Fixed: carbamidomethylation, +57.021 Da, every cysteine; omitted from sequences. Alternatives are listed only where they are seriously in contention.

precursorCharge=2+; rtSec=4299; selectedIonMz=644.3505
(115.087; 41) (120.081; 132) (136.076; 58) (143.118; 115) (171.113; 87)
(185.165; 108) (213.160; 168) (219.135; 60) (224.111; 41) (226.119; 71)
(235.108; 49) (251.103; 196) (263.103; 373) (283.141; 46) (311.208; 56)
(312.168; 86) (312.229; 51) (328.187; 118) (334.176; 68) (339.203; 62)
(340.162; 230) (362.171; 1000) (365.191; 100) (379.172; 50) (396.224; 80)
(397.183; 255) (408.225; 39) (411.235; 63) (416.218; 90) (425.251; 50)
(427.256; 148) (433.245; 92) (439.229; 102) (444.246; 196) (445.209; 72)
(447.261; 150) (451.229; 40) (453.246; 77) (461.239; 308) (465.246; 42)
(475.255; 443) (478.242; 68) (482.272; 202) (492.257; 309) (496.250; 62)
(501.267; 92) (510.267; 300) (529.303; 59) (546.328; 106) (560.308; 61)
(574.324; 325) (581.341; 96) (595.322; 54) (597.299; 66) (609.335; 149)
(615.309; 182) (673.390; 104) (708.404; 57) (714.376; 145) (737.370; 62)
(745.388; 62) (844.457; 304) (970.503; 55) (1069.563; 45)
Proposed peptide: FDVIVVGGGPAGLS [99%]
Mods: none
Elemental formula: C59H94N14O18
Precursor error: -0.5 ppm
Cleavages seen: 8 of 13
Observed mass: 1286.686 Da
Specificity: one end was not made by the enzyme
Fragment assignments: 120.08 is immonium F; 143.12 is int. GL-CO; 171.11 is int. GL; 185.17 is int. VI-CO; 213.16 is int. VI; 219.14 is y2; 226.12 is int. GPA; 235.11 is a2; 263.10 is b2; 283.14 is int. GGPA; 312.23 is int. VIV; 328.19 is int. DVI; 334.18 is a3; 339.20 is int. PAGL; 362.17 is b3; 427.26 is int. DVIV; 444.25 is y5; 447.26 is a4; 475.26 is b4; 501.27 is y6; 546.33 is a5; 574.32 is b5; 597.30 is y8-H2O; 615.31 is y8; 673.39 is b6; 714.38 is y9; 844.46 is b9; 1069.56 is b12

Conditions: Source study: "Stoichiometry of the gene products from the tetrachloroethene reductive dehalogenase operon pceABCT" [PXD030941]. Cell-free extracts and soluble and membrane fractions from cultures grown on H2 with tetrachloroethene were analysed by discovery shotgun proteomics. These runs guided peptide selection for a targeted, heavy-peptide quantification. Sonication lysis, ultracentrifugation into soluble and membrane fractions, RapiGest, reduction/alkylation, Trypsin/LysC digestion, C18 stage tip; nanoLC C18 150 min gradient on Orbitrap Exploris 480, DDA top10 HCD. Proteolytic enzyme: trypsin. The peptides were measured on Orbitrap Exploris 480.